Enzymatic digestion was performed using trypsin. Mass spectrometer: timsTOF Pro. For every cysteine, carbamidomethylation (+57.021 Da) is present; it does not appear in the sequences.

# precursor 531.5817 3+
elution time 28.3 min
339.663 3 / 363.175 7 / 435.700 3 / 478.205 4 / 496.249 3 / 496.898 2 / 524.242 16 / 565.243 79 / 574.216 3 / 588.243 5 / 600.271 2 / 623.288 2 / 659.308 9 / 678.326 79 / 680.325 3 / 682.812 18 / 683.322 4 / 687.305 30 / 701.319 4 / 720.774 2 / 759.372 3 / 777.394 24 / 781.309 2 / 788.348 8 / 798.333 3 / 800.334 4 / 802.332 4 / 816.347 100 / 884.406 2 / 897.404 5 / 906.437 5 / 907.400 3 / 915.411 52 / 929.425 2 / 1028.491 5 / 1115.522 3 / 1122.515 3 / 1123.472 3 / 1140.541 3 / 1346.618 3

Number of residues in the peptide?
14 residues long.

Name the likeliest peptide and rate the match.
DLSHAYEVLSDSEK (confident)

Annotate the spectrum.
339.663 (y6²⁺), 478.205 (y4), 496.249 (a5), 524.242 (b5), 565.243 (y5), 659.308 (b12²⁺), 678.326 (y6), 682.812 (y12²⁺), 687.305 (b6), 759.372 (y7-H2O), 777.394 (y7), 788.348 (a7), 798.333 (b7-H2O), 816.347 (b7), 897.404 (b8-H2O), 906.437 (y8), 915.411 (b8), 1028.491 (b9), 1115.522 (b10), 1122.515 (y10-H2O), 1140.541 (y10), 1346.618 (y12-H2O)

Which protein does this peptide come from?
Uncharacterized protein (PDIGIT_LOCUS2199, A0A9W4U3C0), residues 50 to 63.

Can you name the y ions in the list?
y4, y5, y6, y7, y8, y10 and y12.

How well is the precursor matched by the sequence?
The error is -8.3 ppm, given a calculated m/z of 531.5861.